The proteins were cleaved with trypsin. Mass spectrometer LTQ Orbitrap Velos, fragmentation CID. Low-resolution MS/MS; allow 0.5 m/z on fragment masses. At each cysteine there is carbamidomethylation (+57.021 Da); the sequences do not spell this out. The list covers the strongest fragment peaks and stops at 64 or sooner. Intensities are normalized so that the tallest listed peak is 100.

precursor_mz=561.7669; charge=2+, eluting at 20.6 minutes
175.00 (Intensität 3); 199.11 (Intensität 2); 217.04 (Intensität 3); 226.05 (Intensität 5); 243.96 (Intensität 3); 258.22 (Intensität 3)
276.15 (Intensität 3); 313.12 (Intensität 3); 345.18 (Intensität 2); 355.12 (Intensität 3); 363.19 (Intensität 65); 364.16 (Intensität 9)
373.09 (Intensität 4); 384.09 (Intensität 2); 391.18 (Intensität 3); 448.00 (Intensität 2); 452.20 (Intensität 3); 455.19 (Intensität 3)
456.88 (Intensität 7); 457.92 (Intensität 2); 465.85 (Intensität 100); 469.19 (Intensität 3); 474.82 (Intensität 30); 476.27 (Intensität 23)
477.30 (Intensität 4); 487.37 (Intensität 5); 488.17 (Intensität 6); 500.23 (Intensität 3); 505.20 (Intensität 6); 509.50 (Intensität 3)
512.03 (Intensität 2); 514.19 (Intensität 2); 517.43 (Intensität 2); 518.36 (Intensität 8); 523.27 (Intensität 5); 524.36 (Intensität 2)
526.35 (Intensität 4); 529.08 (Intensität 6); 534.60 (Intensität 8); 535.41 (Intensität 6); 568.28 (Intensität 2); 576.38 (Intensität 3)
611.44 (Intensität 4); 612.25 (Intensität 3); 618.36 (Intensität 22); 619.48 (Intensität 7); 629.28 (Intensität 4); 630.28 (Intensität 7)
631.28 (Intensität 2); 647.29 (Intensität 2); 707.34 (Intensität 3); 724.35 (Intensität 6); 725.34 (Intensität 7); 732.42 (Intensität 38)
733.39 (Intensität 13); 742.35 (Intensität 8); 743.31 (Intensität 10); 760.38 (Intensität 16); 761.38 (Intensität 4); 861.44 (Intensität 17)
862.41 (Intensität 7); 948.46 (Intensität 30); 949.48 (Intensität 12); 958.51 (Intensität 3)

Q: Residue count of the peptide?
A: The peptide is 11 residues long.

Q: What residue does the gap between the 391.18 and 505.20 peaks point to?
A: The step is 114.02; asparagine (N) has residue mass 114.04 and matches it.

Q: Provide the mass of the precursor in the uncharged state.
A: The expression (m/z − 1.00728) × 2 evaluates to 1121.519 Da.

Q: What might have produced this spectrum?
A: {"SSSENAAISEK": "99%"}

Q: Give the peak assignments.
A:
- 175.00: b2
- 258.22: y2-18
- 276.15: y2
- 345.18: y3-18
- 363.19: y3
- 364.16: y3 isotope
- 373.09: b4-18
- 391.18: b4
- 465.85: y9-18^2+
- 474.82: y9^2+
- 476.27: y4
- 488.17: b5-17
- 505.20: b5
- 518.36: y10^2+
- 576.38: b6
- 618.36: y6
- 619.48: y6 isotope
- 629.28: b7-18
- 630.28: b7-17
- 631.28: b7-17 isotope
- 647.29: b7
- 732.42: y7
- 733.39: y7 isotope
- 742.35: b8-18
- 743.31: b8-17
- 760.38: b8
- 761.38: b8 isotope
- 861.44: y8
- 862.41: y8 isotope
- 948.46: y9
- 949.48: y9 isotope
- 958.51: b10-18

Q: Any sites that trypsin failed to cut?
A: Missed sites: 0.

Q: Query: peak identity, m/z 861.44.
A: m/z 861.44 is due to y8, that is, the last 8 residues (ENAAISEK), charge 1+.